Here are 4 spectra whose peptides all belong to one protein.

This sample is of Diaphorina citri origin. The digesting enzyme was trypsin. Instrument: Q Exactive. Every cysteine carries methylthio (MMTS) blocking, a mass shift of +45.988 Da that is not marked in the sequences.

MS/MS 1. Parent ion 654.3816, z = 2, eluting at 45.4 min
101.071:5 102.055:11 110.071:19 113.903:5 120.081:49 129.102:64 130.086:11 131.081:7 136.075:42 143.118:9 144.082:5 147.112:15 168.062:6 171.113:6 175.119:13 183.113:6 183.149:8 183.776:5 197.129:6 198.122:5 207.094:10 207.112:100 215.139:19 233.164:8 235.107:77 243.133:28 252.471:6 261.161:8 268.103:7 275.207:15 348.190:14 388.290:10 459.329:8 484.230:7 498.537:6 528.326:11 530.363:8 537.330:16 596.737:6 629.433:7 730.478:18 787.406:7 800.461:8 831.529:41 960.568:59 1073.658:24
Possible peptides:
#1 SFIETTVAALKK: 0.99
Marked peaks: a2 (207.11), b2 (235.11), y1-H2O (129.10), y9 (960.57), imm F (120.08), y8 (831.53), internal-IE (243.13), y10 (1073.66), internal-IE-CO (215.14), y7 (730.48), y10++ (537.33), y1 (147.11), y2 (275.21), b3 (348.19), imm E (102.06), y1-NH3 (130.09), y10-H2O++ (528.33), y3 (388.29), internal-VA-CO (143.12), internal-FI-CO (233.16), y5 (530.36), y4 (459.33), internal-FI (261.16), y6 (629.43), internal-VA (171.11)

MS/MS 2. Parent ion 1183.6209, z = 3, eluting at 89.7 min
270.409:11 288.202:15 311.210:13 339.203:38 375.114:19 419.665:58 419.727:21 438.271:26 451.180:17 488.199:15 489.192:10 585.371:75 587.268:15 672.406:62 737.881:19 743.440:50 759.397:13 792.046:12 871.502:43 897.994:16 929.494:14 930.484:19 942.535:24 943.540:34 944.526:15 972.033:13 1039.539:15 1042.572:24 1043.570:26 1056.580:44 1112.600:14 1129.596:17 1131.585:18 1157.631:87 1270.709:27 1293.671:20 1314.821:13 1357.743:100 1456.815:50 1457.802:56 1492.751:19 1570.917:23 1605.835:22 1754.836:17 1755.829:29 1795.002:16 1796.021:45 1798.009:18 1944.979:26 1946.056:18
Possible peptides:
#1 GTITKEEGLLSYAEICPQLVSITNAQASPSLLR: 0.99
Marked peaks: y13 (1357.74), y11 (1157.63), y5 (585.37), y6 (672.41), y7 (743.44), y14 (1456.82), y10 (1056.58), y8 (871.50), internal-PQL (339.20), b16 13C (1755.83), y12 (1270.71), b10 13C (1043.57), internal-PQLV (438.27), y9 (942.54), b10 (1042.57), b15 (1605.84), b14-H2O++ (737.88), b14 (1492.75), internal-CPQ (375.11), b16 (1754.84), internal-SYAE (451.18), b11 (1129.60), y17 (1795.00), y17++ (897.99), internal-ICPQ (488.20), y2 (288.20), y10-NH3 (1039.54), b9 (929.49), b7 (759.40)

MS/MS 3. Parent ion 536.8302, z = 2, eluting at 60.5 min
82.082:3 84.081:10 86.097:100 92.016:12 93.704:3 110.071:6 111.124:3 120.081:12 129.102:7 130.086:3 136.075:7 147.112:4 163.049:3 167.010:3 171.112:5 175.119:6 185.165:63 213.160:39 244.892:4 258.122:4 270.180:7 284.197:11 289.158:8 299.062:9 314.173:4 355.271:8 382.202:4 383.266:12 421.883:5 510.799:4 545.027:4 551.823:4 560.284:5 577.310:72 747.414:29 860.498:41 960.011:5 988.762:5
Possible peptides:
#1 LVLGIPTFGR: 0.99
Marked peaks: imm L/I (86.10), y5 (577.31), a2 (185.17), y8 (860.50), b2 (213.16), y7 (747.41), b4 (383.27), imm F (120.08), internal-LGI (284.20), y5++ (289.16), a4 (355.27), internal-VLG (270.18), y1 (175.12), y5-NH3 (560.28), internal-LG (171.11)

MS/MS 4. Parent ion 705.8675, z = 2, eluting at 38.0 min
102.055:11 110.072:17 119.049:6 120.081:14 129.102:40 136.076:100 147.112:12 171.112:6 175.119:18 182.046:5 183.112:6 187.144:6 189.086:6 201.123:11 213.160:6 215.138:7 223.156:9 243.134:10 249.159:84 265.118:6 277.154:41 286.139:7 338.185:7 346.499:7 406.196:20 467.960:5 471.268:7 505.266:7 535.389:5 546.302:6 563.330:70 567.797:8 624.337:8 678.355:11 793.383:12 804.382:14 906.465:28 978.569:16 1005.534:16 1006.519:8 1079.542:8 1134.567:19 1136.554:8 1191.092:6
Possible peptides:
#1 YLEVLDDPKYR: 0.99
Marked peaks: imm Y (136.08), a2 (249.16), y4 (563.33), b2 (277.15), y7 (906.47), b3 (406.20), y9 (1134.57), y1 (175.12), y8 (1005.53), y6 (793.38), y5 (678.36), imm E (102.06), internal-LE (243.13), y10++ (624.34), y9++ (567.80), b4 (505.27), internal-LE-CO (215.14), y2 (338.19), internal-VL (213.16), y4-NH3 (546.30)

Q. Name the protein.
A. Chitinase-like protein EN03 (LOC103523836, A0A3Q0JKF3).

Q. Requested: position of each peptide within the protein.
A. YLEVLDDPKYR (119-129), SFIETTVAALKK (131-142), LVLGIPTFGR (288-297), GTITKEEGLLSYAEICPQLVSITNAQASPSLLR (322-354).

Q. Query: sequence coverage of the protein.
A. Covered: 66 of 436 residues = 15%.